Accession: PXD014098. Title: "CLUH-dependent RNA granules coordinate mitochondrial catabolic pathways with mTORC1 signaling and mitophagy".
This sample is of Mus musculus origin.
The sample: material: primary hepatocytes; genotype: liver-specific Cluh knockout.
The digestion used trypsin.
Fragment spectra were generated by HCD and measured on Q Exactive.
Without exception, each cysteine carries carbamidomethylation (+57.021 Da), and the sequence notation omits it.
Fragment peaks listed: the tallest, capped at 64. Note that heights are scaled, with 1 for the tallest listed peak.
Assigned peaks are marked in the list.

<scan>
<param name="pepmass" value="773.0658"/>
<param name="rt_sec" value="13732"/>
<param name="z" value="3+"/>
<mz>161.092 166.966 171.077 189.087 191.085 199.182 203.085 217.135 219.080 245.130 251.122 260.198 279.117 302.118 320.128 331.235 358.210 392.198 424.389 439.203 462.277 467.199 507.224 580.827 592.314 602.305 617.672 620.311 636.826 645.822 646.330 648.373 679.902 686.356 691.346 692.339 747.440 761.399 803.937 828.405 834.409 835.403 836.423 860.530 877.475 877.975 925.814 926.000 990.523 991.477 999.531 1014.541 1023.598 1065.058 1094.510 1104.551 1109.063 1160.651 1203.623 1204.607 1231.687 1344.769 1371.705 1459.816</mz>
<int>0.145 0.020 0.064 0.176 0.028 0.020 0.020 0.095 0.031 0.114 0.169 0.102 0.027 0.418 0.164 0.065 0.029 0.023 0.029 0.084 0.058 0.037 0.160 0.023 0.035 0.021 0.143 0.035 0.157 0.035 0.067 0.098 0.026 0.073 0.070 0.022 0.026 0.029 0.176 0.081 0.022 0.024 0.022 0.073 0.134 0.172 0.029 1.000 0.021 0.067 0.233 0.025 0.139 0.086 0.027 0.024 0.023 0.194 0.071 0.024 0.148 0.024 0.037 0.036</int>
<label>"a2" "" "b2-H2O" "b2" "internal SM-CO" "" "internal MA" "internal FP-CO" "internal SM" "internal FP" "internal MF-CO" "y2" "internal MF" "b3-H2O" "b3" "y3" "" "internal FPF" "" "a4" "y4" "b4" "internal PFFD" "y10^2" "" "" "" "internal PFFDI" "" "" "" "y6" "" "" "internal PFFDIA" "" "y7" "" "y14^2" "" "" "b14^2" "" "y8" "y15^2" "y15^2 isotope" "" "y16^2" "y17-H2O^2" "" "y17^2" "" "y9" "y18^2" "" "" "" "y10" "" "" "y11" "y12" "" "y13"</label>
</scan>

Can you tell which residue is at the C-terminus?
Lysine (K).

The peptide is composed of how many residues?
Its length is 20 residues.

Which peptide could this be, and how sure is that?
{"TSMFPFFDIAHYLVSVMALK": "secure"}

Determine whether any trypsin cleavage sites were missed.
No site was missed.

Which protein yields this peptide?
Trimeric intracellular cation channel type B (Tmem38b, Q9DAV9), residues 15 to 34.

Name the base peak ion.
m/z 926.000 corresponds to y16^2, i.e. the last 16 residues (PFFDIAHYLVSVMALK), charge 2+.

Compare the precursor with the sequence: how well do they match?
Error +3.0 ppm vs. calculated m/z 773.0635.